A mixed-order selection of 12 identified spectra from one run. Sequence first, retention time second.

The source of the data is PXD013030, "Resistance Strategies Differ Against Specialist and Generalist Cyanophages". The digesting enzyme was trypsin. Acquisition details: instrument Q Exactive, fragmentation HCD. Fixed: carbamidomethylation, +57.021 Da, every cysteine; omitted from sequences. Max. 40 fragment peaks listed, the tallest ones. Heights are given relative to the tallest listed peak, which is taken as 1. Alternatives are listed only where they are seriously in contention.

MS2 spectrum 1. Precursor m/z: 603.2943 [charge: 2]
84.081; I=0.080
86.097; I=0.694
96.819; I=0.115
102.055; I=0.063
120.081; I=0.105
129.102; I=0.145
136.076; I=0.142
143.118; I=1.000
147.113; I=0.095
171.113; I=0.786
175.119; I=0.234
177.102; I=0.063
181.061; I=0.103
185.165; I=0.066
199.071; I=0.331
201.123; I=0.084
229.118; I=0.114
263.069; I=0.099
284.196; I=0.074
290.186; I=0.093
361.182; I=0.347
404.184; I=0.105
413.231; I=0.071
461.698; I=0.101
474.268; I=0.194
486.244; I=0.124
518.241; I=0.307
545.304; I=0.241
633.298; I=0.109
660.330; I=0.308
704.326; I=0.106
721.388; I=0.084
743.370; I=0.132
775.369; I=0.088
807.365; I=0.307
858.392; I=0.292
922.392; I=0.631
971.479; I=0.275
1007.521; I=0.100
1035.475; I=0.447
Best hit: AVLDM[Oxidation]DALGER
Match probability: 99%
Labelled peaks: 86.097 -> immonium L/I, 102.055 -> immonium E, 143.118 -> a2, 171.113 -> b2, 175.119 -> y1, 201.123 -> internal-LD-28, 229.118 -> internal-LD, 263.069 -> internal-DM[Oxidation], 284.196 -> b3, 361.182 -> y3, 404.184 -> y7^2, 461.698 -> y8^2, 474.268 -> y4, 486.244 -> y9-64^2, 518.241 -> y9^2, 545.304 -> y5, 660.330 -> y6, 743.370 -> y7-64, 807.365 -> y7, 858.392 -> y8-64, 922.392 -> y8, 971.479 -> y9-64, 1035.475 -> y9
tR = 99.0 min

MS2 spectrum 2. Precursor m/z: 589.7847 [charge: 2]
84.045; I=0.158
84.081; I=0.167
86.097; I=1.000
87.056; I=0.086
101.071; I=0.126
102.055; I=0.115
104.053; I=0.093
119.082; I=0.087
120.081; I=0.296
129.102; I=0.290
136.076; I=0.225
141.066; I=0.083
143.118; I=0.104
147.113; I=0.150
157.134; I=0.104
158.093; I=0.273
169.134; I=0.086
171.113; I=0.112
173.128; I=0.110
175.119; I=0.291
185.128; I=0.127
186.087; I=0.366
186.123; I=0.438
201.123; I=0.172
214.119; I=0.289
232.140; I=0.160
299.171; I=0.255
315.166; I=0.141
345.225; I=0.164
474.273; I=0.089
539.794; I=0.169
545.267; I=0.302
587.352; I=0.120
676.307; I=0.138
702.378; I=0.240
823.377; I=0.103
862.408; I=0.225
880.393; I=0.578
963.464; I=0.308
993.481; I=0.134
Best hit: NAIGFMPTDGR
Match probability: 99%
Labelled peaks: 86.097 -> immonium L/I, 87.056 -> a1, 104.053 -> immonium M, 120.081 -> immonium F, 143.118 -> internal-IG-28, 157.134 -> internal-AI-28, 158.093 -> a2, 171.113 -> internal-IG, 175.119 -> y1, 185.128 -> internal-AI, 186.087 -> b2, 232.140 -> y2, 299.171 -> b3, 545.267 -> y5, 676.307 -> y6, 823.377 -> y7, 880.393 -> y8, 993.481 -> y9
Probable second peptide in the scan: GGVTCDLEGLR/2 at m/z 588.79, with 214.119 -> b3, 315.166 -> b4, 345.225 -> y3, 587.352 -> y5, 702.378 -> y6, 862.408 -> y7
tR = 119.5 min

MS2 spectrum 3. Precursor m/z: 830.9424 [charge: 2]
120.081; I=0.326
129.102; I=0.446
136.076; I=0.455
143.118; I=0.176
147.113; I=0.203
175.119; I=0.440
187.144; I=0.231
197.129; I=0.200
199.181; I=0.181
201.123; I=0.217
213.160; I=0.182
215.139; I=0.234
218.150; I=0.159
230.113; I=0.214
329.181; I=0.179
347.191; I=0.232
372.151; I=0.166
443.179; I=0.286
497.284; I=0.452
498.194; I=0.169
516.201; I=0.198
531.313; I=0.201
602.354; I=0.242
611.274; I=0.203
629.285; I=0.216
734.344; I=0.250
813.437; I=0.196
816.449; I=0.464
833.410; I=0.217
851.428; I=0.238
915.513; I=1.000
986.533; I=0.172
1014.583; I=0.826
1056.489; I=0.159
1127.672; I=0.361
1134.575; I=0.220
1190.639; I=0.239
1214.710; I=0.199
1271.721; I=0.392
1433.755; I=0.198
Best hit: SSGGTGSLVVDVAAIEAK
Match probability: 99%
Labelled peaks: 129.102 -> y1-18, 147.113 -> y1, 201.123 -> y2-17, 213.160 -> internal-LV, 218.150 -> y2, 329.181 -> y3-18, 347.191 -> y3, 372.151 -> b5-18, 516.201 -> b7-18, 531.313 -> y5, 602.354 -> y6, 629.285 -> b8-18, 816.449 -> y8, 915.513 -> y9, 1014.583 -> y10, 1127.672 -> y11, 1214.710 -> y12, 1271.721 -> y13
tR = 172.8 min

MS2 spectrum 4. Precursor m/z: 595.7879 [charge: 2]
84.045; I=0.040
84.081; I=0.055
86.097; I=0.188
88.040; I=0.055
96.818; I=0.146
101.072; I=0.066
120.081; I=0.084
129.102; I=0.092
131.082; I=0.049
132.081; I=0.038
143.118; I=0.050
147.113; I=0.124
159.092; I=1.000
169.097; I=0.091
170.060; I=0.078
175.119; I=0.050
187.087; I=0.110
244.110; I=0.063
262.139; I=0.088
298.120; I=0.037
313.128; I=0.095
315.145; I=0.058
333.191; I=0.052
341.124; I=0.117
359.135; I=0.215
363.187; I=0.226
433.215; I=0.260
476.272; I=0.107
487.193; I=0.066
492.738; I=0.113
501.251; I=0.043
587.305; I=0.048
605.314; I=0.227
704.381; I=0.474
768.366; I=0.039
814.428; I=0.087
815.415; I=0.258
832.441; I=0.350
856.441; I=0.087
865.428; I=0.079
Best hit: DGWQVEITDK
Match probability: 99%
Labelled peaks: 84.045 -> immonium E-18, 84.081 -> immonium K-17, 86.097 -> immonium L/I, 88.040 -> a1, 101.072 -> immonium Q, 129.102 -> y1-18, 147.113 -> y1, 159.092 -> immonium W, 244.110 -> internal-GW, 262.139 -> y2, 315.145 -> internal-WQ, 341.124 -> b3-18, 359.135 -> b3, 363.187 -> y3, 476.272 -> y4, 487.193 -> b4, 501.251 -> y8-17^2, 587.305 -> y5-18, 605.314 -> y5, 704.381 -> y6, 814.428 -> y7-18, 815.415 -> y7-17, 832.441 -> y7
tR = 132.1 min

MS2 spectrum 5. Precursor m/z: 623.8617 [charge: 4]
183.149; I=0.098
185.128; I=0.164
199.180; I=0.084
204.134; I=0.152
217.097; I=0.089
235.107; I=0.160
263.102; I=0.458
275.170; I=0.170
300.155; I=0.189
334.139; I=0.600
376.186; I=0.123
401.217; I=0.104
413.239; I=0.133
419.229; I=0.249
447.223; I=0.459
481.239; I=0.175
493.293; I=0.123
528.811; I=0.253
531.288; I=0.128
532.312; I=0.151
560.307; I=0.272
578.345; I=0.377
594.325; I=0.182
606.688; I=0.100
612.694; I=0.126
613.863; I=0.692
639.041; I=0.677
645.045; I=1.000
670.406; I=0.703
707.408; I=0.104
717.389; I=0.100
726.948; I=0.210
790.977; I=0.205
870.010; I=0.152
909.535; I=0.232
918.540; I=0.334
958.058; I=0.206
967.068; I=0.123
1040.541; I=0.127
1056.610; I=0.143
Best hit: FDAILPPGTGAILAVAASRPTVVAGK
Match probability: 99%
Labelled peaks: 185.128 -> internal-AI, 204.134 -> y2, 235.107 -> a2, 263.102 -> b2, 275.170 -> y3, 300.155 -> internal-DAI, 334.139 -> b3, 413.239 -> internal-DAIL, 419.229 -> a4, 447.223 -> b4, 481.239 -> internal-PPGTGA, 493.293 -> y10^2, 528.811 -> y11^2, 532.312 -> a5, 560.307 -> b5, 578.345 -> y12^2, 612.694 -> y20^3, 613.863 -> y13^2, 645.045 -> y21^3, 670.406 -> y14^2, 726.948 -> y15^2, 790.977 -> y17^2, 870.010 -> y19^2, 909.535 -> y20-18^2, 918.540 -> y20^2, 958.058 -> y21-18^2, 967.068 -> y21^2, 1040.541 -> b11, 1056.610 -> y11
tR = 223.7 min

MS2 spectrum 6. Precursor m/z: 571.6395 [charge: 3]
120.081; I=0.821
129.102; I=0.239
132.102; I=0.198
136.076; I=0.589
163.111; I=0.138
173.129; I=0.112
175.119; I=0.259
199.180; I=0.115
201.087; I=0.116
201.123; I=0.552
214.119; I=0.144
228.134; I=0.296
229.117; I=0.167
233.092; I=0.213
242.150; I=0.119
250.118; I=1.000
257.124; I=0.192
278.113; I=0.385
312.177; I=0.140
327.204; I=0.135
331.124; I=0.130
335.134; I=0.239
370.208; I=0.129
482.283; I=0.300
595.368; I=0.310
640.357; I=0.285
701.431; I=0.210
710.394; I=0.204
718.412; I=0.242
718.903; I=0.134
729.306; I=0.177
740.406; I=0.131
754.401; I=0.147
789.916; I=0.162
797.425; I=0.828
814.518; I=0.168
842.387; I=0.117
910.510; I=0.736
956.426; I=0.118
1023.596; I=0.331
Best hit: NYGVGAQILSDLGIHR
Match probability: 99%
Labelled peaks: 136.076 -> immonium Y, 173.129 -> internal-LS-28, 175.119 -> y1, 201.123 -> internal-LS, 214.119 -> internal-GVG, 228.134 -> internal-VGA, 229.117 -> internal-DL, 242.150 -> internal-QI, 250.118 -> a2, 257.124 -> internal-GAQ, 278.113 -> b2, 312.177 -> y2, 335.134 -> b3, 370.208 -> internal-GAQI, 482.283 -> y4, 595.368 -> y5, 640.357 -> y12^2, 710.394 -> y6, 797.425 -> y7, 910.510 -> y8, 1023.596 -> y9
tR = 205.6 min

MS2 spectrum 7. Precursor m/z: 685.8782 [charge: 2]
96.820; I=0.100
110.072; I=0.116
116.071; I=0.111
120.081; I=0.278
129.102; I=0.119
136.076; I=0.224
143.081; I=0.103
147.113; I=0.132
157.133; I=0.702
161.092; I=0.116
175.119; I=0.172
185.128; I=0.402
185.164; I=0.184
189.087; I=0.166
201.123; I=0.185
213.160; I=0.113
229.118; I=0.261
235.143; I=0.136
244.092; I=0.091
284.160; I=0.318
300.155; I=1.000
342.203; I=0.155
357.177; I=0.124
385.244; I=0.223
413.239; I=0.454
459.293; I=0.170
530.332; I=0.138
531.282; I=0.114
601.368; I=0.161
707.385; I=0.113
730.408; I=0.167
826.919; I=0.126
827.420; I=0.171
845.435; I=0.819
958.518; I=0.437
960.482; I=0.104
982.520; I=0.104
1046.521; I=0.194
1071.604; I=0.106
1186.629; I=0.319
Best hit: AIDLIDEAAAQLK
Match probability: 99%
Labelled peaks: 129.102 -> y1-18, 143.081 -> internal-AA, 147.113 -> y1, 157.133 -> a2, 185.128 -> b2, 201.123 -> internal-ID-28, 229.118 -> internal-ID, 300.155 -> b3, 342.203 -> internal-IDL, 385.244 -> a4, 413.239 -> b4, 459.293 -> y4, 530.332 -> y5, 601.368 -> y6, 730.408 -> y7, 827.420 -> y8-18, 845.435 -> y8, 958.518 -> y9, 1071.604 -> y10, 1186.629 -> y11
tR = 190.9 min

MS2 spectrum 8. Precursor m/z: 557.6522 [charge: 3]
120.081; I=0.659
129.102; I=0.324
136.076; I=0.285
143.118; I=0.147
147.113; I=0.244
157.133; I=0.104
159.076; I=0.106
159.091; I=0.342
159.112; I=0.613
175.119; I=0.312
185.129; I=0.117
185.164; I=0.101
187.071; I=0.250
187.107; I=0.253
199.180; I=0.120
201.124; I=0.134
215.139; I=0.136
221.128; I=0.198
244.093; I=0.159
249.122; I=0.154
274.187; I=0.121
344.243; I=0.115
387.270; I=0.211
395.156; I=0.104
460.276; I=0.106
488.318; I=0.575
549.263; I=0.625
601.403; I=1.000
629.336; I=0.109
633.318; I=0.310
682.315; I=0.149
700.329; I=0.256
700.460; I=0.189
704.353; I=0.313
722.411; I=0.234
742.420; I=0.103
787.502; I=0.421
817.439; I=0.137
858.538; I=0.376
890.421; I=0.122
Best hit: SVDQAQALASVITLVR
Match probability: 99%
Labelled peaks: 157.133 -> internal-AL-28, 159.076 -> internal-AS, 159.112 -> a2, 175.119 -> y1, 185.129 -> internal-AL, 187.107 -> b2, 215.139 -> internal-IT, 244.093 -> internal-DQ, 274.187 -> y2, 387.270 -> y3, 488.318 -> y4, 601.403 -> y5, 682.315 -> b7-18, 700.329 -> b7, 787.502 -> y7, 858.538 -> y8
tR = 222.0 min

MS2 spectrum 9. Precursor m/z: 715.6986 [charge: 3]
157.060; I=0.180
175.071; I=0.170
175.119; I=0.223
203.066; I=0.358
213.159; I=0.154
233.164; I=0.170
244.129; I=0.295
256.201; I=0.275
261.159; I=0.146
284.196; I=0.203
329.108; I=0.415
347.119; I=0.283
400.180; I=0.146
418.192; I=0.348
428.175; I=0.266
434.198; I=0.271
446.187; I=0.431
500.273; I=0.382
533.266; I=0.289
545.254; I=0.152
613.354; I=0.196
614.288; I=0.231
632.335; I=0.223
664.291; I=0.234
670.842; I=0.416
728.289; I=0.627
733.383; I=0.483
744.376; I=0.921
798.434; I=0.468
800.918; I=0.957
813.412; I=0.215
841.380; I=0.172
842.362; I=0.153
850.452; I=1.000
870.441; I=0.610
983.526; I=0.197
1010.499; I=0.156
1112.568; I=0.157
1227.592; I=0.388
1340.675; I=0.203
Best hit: SDSGVVLFIDELHTVVGSDR
Match probability: 99%
Labelled peaks: 175.071 -> a2, 175.119 -> y1, 203.066 -> b2, 213.159 -> internal-VL, 233.164 -> internal-LF-28, 244.129 -> internal-SGV, 261.159 -> internal-LF, 329.108 -> b4-18, 347.119 -> b4, 418.192 -> a5, 428.175 -> b5-18, 434.198 -> y4, 446.187 -> b5, 533.266 -> y5, 545.254 -> b6, 632.335 -> y6, 670.842 -> y12^2, 733.383 -> y7, 744.376 -> y13^2, 800.918 -> y14^2, 850.452 -> y15^2, 870.441 -> y8, 983.526 -> y9, 1112.568 -> y10, 1227.592 -> y11, 1340.675 -> y12
tR = 227.3 min

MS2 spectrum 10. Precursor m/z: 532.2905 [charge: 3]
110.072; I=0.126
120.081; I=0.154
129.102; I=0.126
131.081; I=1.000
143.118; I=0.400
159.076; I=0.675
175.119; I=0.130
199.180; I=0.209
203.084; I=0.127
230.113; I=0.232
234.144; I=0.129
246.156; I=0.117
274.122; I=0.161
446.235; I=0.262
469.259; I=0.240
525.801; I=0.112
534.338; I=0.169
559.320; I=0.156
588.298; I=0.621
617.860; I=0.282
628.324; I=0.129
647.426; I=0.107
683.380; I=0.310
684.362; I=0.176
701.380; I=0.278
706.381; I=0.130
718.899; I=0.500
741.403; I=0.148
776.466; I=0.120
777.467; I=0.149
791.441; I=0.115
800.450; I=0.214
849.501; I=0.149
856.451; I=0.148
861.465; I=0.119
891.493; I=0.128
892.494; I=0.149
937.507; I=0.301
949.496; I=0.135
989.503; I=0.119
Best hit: SAAMALLHVIPEQSK
Match probability: 99%
Labelled peaks: 110.072 -> immonium H, 129.102 -> y1-18, 131.081 -> a2, 159.076 -> b2, 203.084 -> internal-AM, 230.113 -> b3, 234.144 -> y2, 274.122 -> internal-AAM, 469.259 -> y8^2, 525.801 -> y9^2, 588.298 -> y5, 617.860 -> y11^2, 683.380 -> y12^2, 701.380 -> y6, 718.899 -> y13^2, 800.450 -> y7, 937.507 -> y8
tR = 158.9 min

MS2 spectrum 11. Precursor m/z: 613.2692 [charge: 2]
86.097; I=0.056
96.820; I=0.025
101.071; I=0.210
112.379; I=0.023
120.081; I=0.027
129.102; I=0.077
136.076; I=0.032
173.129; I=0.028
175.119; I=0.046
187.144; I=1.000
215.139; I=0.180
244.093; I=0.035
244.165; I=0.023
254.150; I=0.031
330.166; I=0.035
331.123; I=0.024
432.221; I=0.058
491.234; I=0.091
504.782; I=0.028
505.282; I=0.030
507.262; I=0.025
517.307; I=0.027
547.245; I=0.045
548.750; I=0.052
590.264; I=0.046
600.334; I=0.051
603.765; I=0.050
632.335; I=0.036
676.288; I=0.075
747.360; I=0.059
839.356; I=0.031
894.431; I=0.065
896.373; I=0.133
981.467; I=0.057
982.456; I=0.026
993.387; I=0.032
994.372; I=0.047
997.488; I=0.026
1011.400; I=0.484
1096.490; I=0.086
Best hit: TIDGYEDNGNK
Match probability: 99%
Labelled peaks: 86.097 -> immonium L/I, 129.102 -> y1-18, 136.076 -> immonium Y, 187.144 -> a2, 215.139 -> b2, 330.166 -> b3, 432.221 -> y4, 547.245 -> y5, 676.288 -> y6, 839.356 -> y7, 896.373 -> y8, 993.387 -> y9-18, 994.372 -> y9-17, 1011.400 -> y9
tR = 56.1 min

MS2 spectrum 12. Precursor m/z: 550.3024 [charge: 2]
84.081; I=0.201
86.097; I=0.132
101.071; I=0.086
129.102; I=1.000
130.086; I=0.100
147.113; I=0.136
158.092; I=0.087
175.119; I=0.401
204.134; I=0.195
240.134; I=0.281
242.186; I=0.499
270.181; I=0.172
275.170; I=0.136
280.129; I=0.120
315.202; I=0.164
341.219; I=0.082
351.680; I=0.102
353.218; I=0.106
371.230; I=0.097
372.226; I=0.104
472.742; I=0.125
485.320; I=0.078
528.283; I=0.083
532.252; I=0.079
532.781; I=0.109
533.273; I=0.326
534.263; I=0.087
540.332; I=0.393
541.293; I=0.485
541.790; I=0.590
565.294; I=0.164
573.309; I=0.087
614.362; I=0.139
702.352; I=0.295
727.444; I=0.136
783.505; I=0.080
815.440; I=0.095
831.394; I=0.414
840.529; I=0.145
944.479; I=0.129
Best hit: QRLEAQQAR
Match probability: 99%
Labelled peaks: 86.097 -> immonium L/I, 101.071 -> a1, 158.092 -> y1-17, 175.119 -> y1, 351.680 -> y6^2, 541.293 -> precursor-18^2, 541.790 -> precursor-17^2, 573.309 -> y5, 702.352 -> y6, 815.440 -> y7
tR = 43.5 min